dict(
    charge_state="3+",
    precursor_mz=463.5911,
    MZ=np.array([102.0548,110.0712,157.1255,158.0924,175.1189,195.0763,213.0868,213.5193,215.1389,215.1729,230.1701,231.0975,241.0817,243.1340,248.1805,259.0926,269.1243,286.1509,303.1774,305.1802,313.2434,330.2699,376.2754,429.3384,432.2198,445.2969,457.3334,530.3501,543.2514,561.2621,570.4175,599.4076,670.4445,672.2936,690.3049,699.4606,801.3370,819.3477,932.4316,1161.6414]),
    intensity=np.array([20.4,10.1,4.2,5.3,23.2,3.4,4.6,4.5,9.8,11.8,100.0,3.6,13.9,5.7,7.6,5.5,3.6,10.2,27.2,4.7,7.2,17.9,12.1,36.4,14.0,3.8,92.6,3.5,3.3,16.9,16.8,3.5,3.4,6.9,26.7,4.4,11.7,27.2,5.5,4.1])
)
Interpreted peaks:
m/z 175.1189: y1
m/z 303.1774: y2
m/z 432.2198: y3
m/z 561.2621: y4
m/z 690.3049: y5
m/z 819.3477: y6
m/z 932.4316: y7
m/z 457.3334: b2
m/z 570.4175: b3
m/z 699.4606: b4
m/z 158.0924: y1-NH3
m/z 286.1509: y2-NH3
m/z 543.2514: y4-H2O
m/z 672.2936: y5-H2O
m/z 801.3370: y6-H2O
m/z 330.2699: a1
m/z 429.3384: a2
m/z 215.1389: int(LE-CO)
m/z 231.0975: int(EE-CO)
m/z 241.0817: int(EE-H2O)
m/z 243.1340: int(LE)
m/z 259.0926: int(EE)
m/z 102.0548: imm(E)
m/z 230.1701: whole tag
Potential peptides:
1. K[TMT6plex]VLEEEEQR - 95%
PTMs: a TMT 6/10/11-plex tag on K1
Chemical formula: C56[13C]4H102N15[15N]O21
Precursor mass error: +0.3 ppm
Explained intensity: 85%
Backbone bonds with an ion: 7 of 8
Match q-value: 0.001
Residues the ladder does not order: K1-V2

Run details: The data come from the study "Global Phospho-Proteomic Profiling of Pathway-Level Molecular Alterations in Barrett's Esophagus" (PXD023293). Species sampled: Homo sapiens. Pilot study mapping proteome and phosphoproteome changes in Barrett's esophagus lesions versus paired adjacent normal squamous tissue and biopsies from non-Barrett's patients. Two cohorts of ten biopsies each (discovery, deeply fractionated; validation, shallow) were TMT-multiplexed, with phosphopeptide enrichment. Sample details: material: esophageal biopsy; multiplexed: Barrett's esophagus, paired adjacent normal and non-Barrett's control biopsies. The protein sample was treated with trypsin for digestion. Measured on Q Exactive HF-X. Fragments with a clear isotope pattern were recalculated as singly charged ions.